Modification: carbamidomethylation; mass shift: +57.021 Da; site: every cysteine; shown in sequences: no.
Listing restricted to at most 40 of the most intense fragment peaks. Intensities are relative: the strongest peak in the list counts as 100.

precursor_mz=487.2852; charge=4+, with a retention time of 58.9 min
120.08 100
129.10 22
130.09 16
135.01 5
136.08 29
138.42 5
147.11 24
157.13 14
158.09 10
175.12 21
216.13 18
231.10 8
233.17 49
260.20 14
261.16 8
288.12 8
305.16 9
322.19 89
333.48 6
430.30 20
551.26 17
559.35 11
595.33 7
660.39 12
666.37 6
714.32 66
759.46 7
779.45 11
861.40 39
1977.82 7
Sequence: IAQRPNVHSALVTEGLIK
Posterior probability: 0.90
Runners-up: none in contention
Elemental formula: C86H148N26O25
Mass error: +0.4 ppm
Intensity explained: 38%
Bonds covered: 7 of 17
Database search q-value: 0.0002
Precursor neutral mass: 1945.112 Da
Residues whose order the peaks leave open: I1-V7, H8-L11, G15-L16
Peak annotations: {"322.19": "y6-NH3++", "147.11": "y1", "129.10": "y1-H2O", "430.30": "y4", "130.09": "y1-NH3", "260.20": "y2", "157.13": "a2", "660.39": "y6", "779.45": "b7", "559.35": "y5", "288.12": "internal TEG", "759.46": "y7"}

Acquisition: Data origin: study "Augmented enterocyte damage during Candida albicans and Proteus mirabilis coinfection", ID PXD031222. Species in the dataset: Candida albicans and Proteus mirabilis HI4320. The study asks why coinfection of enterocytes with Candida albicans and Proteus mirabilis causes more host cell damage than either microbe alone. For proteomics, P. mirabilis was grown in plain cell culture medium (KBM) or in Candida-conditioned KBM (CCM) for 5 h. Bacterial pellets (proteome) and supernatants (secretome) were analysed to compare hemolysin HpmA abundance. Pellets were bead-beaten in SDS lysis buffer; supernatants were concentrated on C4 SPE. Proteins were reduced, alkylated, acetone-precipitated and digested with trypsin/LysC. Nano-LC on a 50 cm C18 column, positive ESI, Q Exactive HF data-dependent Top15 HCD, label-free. Recorded for this sample: strain: HI4320; medium: KBM cell culture medium; treatment: none (unconditioned medium); time: 5 h. The digestion used trypsin. Instrument = Q Exactive HF.